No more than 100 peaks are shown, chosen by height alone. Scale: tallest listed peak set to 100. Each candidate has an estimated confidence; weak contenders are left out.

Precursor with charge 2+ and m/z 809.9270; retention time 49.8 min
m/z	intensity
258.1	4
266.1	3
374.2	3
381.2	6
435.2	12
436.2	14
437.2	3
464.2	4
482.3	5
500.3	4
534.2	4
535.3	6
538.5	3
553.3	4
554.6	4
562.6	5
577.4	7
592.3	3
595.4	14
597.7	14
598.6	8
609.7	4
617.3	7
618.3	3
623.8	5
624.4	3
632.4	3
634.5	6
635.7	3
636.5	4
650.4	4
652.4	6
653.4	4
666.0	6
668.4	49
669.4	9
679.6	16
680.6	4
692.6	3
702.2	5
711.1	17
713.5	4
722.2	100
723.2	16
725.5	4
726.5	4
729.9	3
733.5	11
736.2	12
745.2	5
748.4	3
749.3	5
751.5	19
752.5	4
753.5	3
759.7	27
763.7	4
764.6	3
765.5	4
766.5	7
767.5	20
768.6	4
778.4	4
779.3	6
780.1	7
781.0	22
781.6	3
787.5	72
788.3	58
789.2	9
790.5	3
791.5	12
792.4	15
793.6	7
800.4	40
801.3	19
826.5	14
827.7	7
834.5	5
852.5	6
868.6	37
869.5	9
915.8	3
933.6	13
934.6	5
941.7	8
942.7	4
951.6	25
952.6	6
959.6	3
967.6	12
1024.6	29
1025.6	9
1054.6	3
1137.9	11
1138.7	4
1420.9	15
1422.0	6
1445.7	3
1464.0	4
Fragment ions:
m/z 500.3: y5
m/z 668.4: y7
m/z 767.5: y8
m/z 868.6: y9
m/z 967.6: y10
m/z 1024.6: y11
m/z 1137.9: y12
m/z 1420.9: y15
m/z 711.1: y15²⁺
m/z 759.7: y16²⁺
m/z 595.4: b6
m/z 652.4: b7
m/z 751.5: b8
m/z 852.5: b9
m/z 951.6: b10
m/z 1464.0: b16
m/z 553.3: y6-H2O
m/z 650.4: y7-H2O
m/z 577.4: b6-H2O
m/z 634.5: b7-H2O
m/z 733.5: b8-H2O
m/z 834.5: b9-H2O
m/z 933.6: b10-H2O
m/z 624.4: a7
m/z 669.4: y7 iso1
m/z 752.5: b8 iso1
m/z 768.6: y8 iso1
m/z 869.5: y9 iso1
m/z 934.6: b10-H2O iso1
m/z 952.6: b10 iso1
m/z 1025.6: y11 iso1
m/z 1422.0: y15 iso1
ID: TPPADLGVTVPASVSAH
Certainty: confident, 99%
PTMs: none
Chemical formula: C71H115N19O24
Precursor mass error: +2.0 ppm
Share of listed intensity explained: 37%
Bond coverage: 10 of 16

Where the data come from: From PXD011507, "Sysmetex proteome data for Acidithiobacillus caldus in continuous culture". Sample origin: Acidithiobacillus caldus. Reference proteome of the acidophilic sulfur-oxidising bacterium Acidithiobacillus caldus grown axenically in continuous culture, part of a biomining project studying planktonic and biofilm cells of single and mixed acidophile cultures on chalcopyrite. Recorded for this sample: strain: DSM 8584; genome: GCF_000175575.2; setting: axenic continuous culture, 38 °C; medium: Mackintosh basal salt medium with 5 mM potassium tetrathionate, pH 2.0. Digestion of the proteins employed trypsin. Instrument: LTQ Orbitrap Elite (fragmentation by CID). MS2 resolution: low (0.5 m/z tolerance).